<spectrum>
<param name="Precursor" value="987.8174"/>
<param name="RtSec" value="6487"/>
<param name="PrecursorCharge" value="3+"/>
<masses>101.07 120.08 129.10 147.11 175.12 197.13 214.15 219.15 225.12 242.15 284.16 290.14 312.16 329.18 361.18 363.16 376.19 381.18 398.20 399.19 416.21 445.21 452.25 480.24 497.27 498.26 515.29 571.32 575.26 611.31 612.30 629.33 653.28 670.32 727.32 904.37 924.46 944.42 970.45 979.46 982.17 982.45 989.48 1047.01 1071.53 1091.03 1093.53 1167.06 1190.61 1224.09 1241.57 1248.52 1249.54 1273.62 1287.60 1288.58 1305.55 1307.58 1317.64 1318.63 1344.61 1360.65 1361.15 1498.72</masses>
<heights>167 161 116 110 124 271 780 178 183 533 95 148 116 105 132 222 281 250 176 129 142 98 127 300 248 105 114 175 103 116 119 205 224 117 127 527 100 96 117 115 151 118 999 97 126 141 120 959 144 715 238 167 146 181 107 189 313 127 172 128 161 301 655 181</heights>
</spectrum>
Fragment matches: y13 (1498.72), y21^2+ (1167.06), y22^2+ (1224.09), y23^2+ (1273.62), y25^2+ (1360.65), b2 (242.15), b3 (329.18), b4 (416.21), b5 (515.29), b6 (629.33), b2-NH3 (225.12), b3-NH3 (312.16), b4-H2O (398.20), b4-NH3 (399.19), b5-H2O (497.27), b5-NH3 (498.26), b6-H2O (611.31), b6-NH3 (612.30), a1 (101.07), a2 (214.15), immonium F (120.08), y25^2+ isotope (1361.15)
Peptide matches:
1. QLSSVNPGSTSYEIRPFYVFRPGDASS: 0.60

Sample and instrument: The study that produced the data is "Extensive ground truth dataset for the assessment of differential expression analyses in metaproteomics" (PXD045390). The proteins had been digested by trypsin. Recorded with HCD fragmentation (instrument: Orbitrap Exploris 480).